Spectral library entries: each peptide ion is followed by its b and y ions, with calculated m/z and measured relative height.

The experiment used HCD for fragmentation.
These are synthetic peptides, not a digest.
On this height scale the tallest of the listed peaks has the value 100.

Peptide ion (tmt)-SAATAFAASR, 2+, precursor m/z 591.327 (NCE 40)
175.119: 79 y1+
262.151: 9 y2+
317.202: 36 b1+
333.188: 9 y3+
388.239: 24 b2+
404.225: 9 y4+
459.276: 24 b3+
551.294: 9 y5+
560.324: 40 b4+
622.331: 13 y6+
631.361: 100 b5+
723.378: 14 y7+
778.430: 50 b6+
794.416: 19 y8+
849.467: 32 b7+
865.453: 22 y9+
920.504: 10 b8+
1007.536: 16 b9+

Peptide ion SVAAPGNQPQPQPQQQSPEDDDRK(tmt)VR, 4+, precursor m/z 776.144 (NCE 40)
175.119: 22 y1+
187.108: 100 b2+
258.145: 84 b3+
274.187: 3 y2+
329.182: 8 b4+
394.277: 12 y4++
451.790: 10 y5++
509.304: 7 y6++
566.817: 4 y7++
631.445: 9 y3+
642.999: 3 y14+++
679.865: 8 y9++
723.381: 13 y10++
787.410: 5 y11++
787.546: 19 y4+
851.440: 6 y12++
902.573: 10 y5+
963.995: 40 y14++
1017.600: 8 y6+
1076.551: 22 y16++
1189.107: 9 y18++

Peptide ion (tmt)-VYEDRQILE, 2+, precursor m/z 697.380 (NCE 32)
148.060: 8 y1+
261.145: 22 y2+
329.239: 43 b1+
374.229: 1 y3+
446.740: 41 b5++
492.302: 20 b2+
510.769: 28 b6++
567.311: 48 b7++
621.345: 47 b3+
623.853: 100 b8++
658.388: 78 y5+
736.371: 70 b4+
773.415: 47 y6+
892.473: 11 b5+
902.458: 13 y7+
1020.531: 2 b6+
1065.521: 67 y8+
1133.615: 5 b7+
1246.699: 1 b8+

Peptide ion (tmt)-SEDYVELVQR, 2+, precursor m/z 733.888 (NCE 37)
175.119: 78 y1+
303.178: 14 y2+
317.202: 17 b1+
402.246: 10 y3+
446.245: 18 b2+
515.330: 47 y4+
561.272: 100 b3+
644.373: 10 y5+
724.335: 66 b4+
743.441: 9 y6+
823.404: 48 b5+
906.504: 61 y7+
952.446: 100 b6+
1021.531: 15 y8+
1065.530: 32 b7+
1150.574: 7 y9+
1164.599: 9 b8+

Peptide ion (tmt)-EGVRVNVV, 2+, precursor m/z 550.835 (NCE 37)
118.086: 19 y1+
217.155: 26 y2+
336.206: 86 b4++
359.213: 60 b1+
385.740: 9 b5++
416.234: 40 b2+
442.761: 100 b6++
492.295: 59 b7++
515.303: 78 b3+
586.367: 9 y5+
671.404: 5 b4+
685.436: 7 y6+
742.457: 86 y7+
884.515: 10 b6+

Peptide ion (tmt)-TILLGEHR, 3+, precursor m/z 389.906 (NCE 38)
156.593: 7 y2++
175.119: 44 y1+
249.625: 6 y4++
306.167: 3 y5++
312.178: 54 y2+
331.218: 80 b1+
441.220: 5 y3+
444.302: 100 b2+
498.242: 45 y4+
557.386: 28 b3+
611.326: 14 y5+
724.410: 1 y6+

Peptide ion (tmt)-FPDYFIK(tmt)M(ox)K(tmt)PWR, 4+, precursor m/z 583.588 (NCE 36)
175.119: 24 y1+
361.198: 1 y2+
377.239: 38 b1+
408.258: 5 y4++
458.251: 15 y3+
581.678: 37 y9+++
589.318: 100 b3+
625.367: 10 b9+++
652.371: 30 y11+++
660.405: 3 y6++
685.400: 8 b7++
716.947: 3 y7++
719.744: 8 b11+++
752.382: 20 b4+
790.481: 1 y8++
815.509: 1 y4+
899.450: 15 b5+
929.526: 1 y10++
937.546: 1 b9++
978.052: 15 y11++
1012.534: 4 b6+